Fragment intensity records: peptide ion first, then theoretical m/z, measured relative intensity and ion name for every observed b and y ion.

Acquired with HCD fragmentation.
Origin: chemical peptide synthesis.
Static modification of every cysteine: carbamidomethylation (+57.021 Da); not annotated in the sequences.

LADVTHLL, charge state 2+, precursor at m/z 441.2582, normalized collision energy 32
132.102	24	y1
185.128	94	b2
245.186	16	y2
300.155	33	b3
382.245	100	y3
483.293	53	y4
582.361	24	y5
637.330	82	b6
697.388	81	y6
750.414	9	b7
768.425	82	y7

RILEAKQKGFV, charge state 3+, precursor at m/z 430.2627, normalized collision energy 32
118.086	25	y1
265.155	9	y2
270.192	15	b2
353.716	6	y6++
356.229	1	b6++
383.277	39	b3
389.235	15	y7++
420.259	7	b7++
450.271	13	y4
512.319	100	b4
512.817	25	b9++
578.330	20	y5
583.356	37	b5
586.351	20	b10++
706.425	7	y6
711.451	21	b6
777.462	3	y7
839.510	9	b7

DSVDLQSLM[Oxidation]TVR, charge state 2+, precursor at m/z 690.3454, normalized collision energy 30
175.119	24	y1
203.066	43	b2
274.187	8	y2
302.135	24	b3
375.235	18	y3
417.162	59	b4
425.726	3	y7++
482.268	3	y8++
522.270	28	y4
530.246	13	b5
589.316	2	y10++
635.354	24	y5
722.387	100	y6
850.445	92	y7
963.529	32	y8
1078.556	62	y9
1177.625	4	y10

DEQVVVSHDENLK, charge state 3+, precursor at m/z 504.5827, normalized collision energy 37
147.113	45	y1
245.077	68	b2
260.197	15	y2
373.135	25	b3
374.240	16	y3
378.188	61	y6++
421.704	83	y7++
471.238	57	y8++
472.204	8	b4
503.282	27	y4
520.772	31	y9++
570.306	7	y10++
618.309	55	y5
634.336	2	y11++
755.368	39	y6
757.373	2	b7
842.400	100	y7
894.432	8	b8
941.469	49	y8
1040.537	23	y9
1139.605	2	y10

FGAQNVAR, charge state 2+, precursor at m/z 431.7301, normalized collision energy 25
175.119	10	y1
205.097	54	b2
246.156	24	y2
276.134	16	b3
294.167	8	y5++
329.685	14	y6++
345.224	12	y3
358.196	3	y7++
404.193	6	b4
459.267	54	y4
518.236	1	b5
587.326	49	y5
617.304	2	b6
658.363	51	y6
715.385	100	y7

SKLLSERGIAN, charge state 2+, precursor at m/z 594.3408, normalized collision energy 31
133.061	27	y1
204.098	16	y2
216.134	71	b2
329.218	38	b3
442.302	20	b4
492.795	15	b9++
528.314	30	b10++
530.305	7	y5
550.825	8	y10++
659.347	10	y6
746.379	64	y7
859.463	84	y8
871.500	3	b8
972.547	100	y9
984.584	10	b9
1055.621	10	b10